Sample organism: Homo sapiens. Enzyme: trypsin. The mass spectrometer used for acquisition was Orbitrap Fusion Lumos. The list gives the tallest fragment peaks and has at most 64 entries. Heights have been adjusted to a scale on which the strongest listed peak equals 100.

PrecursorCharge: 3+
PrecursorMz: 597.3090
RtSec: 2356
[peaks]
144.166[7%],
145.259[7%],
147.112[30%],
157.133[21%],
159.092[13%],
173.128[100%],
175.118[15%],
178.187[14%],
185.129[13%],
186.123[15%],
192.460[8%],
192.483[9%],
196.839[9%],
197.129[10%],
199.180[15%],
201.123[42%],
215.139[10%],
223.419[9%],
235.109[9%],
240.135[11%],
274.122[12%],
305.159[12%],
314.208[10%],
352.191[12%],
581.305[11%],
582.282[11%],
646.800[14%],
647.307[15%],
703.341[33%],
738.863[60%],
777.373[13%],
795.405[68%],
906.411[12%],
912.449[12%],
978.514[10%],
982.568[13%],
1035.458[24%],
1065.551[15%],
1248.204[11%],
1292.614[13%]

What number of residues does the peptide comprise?
Residue count: 15.

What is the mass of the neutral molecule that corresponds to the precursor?
Neutral mass = 3 × (m/z − 1.00728) = 1788.905 Da.

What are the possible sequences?
SLLALEKEEEEERSK [0.99]

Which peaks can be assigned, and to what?
- y1 +K, 147.112
- y6, 777.373
- y7 +E, 906.411
- y8 +E, 1035.458
- y9++ +K, 582.282
- y10++ +E, 646.800
- y11++ +L, 703.341
- y12++ +A, 738.863
- y13++ +L, 795.405
- b2 +SL, 201.123
- b3 +L, 314.208
- a2, 173.128
- LA-CO internal, 157.133
- LA internal, 185.129
- y10++ M+1, 647.307

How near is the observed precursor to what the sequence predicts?
Theoretical m/z = 597.3108, thus error = -3.0 ppm.

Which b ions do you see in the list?
b2 and b3.

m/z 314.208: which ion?
Assignment for m/z 314.208: b3, i.e. the first 3 residues (SLL), charge 1+.

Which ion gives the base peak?
The ion observed at m/z 173.128 is a2. It represents the first 2 residues (SL), charge 1+, minus CO.